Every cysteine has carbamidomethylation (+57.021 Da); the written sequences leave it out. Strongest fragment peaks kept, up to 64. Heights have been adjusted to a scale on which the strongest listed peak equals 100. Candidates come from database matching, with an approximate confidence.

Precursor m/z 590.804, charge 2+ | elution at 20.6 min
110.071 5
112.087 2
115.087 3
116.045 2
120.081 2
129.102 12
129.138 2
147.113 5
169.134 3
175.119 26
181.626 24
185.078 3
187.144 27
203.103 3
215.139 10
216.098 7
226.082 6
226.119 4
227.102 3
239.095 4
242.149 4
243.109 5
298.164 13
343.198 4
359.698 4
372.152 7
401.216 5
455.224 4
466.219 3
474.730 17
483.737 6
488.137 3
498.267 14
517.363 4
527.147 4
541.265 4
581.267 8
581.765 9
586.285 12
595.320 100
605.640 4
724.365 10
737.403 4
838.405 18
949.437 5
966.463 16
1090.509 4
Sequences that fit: {"TLQNEPPPER": "99%"}
Share of listed intensity explained: 68%; Bonds covered: 7 of 9; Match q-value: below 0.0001; Protein's organism: Cricetulus griseus
Identified fragments:
110.071 5 ?
112.087 2 R-NH3 immonium
115.087 3 ?
116.045 2 ?
120.081 2 ?
129.102 12 ?
129.138 2 ?
147.113 5 ?
169.134 3 ?
175.119 26 y1+
181.626 24 ?
185.078 3 ?
187.144 27 a2+
203.103 3 ?
215.139 10 b2+
216.098 7 ?
226.082 6 ?
226.119 4 ?
227.102 3 EP internal
239.095 4 ?
242.149 4 LQ internal
243.109 5 QN internal
298.164 13 y5++
343.198 4 b3+
359.698 4 ?
372.152 7 QNE internal
401.216 5 y3+
455.224 4 ?
466.219 3 ?
474.730 17 y8-H2O++
483.737 6 y8++
488.137 3 ?
498.267 14 y4+
517.363 4 ?
527.147 4 ?
541.265 4 ?
581.267 8 ?
581.765 9 ?
586.285 12 b5+
595.320 100 y5+
605.640 4 ?
724.365 10 y6+
737.403 4 ?
838.405 18 y7+
949.437 5 y8-NH3+
966.463 16 y8+
1090.509 4 ?

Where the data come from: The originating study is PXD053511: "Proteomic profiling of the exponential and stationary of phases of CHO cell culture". Derived from Cricetulus griseus. Sample details: strain: CHO-K1GS (non-antibody producing); material: cell pellet; medium: CD FortiCHO with 4 mM L-glutamine; treatment: cycloheximide before harvest; dose: 100 µg/ml for 5 min; time: 96 h (exponential phase). The proteins were cleaved with trypsin. The mass spectrometer used was Orbitrap Eclipse, with HCD as the fragmentation method.